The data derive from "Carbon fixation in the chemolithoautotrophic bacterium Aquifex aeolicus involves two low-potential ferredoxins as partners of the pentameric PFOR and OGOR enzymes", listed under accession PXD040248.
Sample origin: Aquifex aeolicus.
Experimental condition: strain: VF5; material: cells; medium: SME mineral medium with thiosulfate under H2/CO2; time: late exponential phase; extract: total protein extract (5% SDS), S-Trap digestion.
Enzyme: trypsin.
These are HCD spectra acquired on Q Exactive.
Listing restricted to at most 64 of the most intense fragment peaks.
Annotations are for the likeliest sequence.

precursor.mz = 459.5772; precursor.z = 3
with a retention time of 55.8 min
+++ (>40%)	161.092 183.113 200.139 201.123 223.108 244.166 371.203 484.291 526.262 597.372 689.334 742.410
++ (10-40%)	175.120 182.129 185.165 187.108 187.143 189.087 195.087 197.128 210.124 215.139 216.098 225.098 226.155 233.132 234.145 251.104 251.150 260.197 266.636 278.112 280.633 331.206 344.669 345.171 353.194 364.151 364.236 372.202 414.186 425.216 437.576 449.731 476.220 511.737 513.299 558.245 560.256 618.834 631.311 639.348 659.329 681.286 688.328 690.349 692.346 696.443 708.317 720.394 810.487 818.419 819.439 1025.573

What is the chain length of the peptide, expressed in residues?
It contains 12 residues.

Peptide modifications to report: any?
No.

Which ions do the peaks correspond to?
161.092 (a2), 189.087 (b2), 234.145 (y2), 353.194 (y3-H2O), 364.236 (int LLH), 371.203 (y3), 484.291 (y4), 513.299 (y9 2+), 597.372 (y5), 681.286 (b6), 696.443 (y6), 810.487 (y7), 1025.573 (y9)

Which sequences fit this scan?
TSYSQNVLLHSK - firm, 99%

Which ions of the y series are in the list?
y2, y3, y4, y5, y6, y7 and y9.